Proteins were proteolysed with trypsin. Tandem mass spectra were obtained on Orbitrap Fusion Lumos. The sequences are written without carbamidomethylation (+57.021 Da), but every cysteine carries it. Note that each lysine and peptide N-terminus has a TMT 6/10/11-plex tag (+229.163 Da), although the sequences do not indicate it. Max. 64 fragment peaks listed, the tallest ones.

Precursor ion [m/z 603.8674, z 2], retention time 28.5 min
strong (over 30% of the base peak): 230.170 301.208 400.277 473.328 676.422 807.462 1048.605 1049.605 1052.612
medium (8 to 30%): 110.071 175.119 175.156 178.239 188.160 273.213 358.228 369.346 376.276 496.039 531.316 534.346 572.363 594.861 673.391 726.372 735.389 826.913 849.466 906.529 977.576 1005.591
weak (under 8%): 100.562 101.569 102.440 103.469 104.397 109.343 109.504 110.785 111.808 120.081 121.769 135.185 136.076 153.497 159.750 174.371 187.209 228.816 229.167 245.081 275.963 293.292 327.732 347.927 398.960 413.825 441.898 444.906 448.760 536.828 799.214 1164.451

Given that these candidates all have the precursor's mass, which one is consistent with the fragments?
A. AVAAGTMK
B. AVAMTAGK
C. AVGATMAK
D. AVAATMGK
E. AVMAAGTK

The peptide is AVMAAGTK (E). In terms of matched b and y ions, the counts are 5 for A, 5 for B, 5 for C, 5 for D and 9 for E.

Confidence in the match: near certain, 98%
Marked peaks: 230.170 (intact tag), 400.277 (b_2), 301.208 (b_1), 807.462 (y_6), 676.422 (y_5), 376.276 (y_1), 534.346 (y_3), 906.529 (y_7), 673.391 (b_5), 531.316 (b_3), 273.213 (a_1), 594.861 (precursor-18^2+)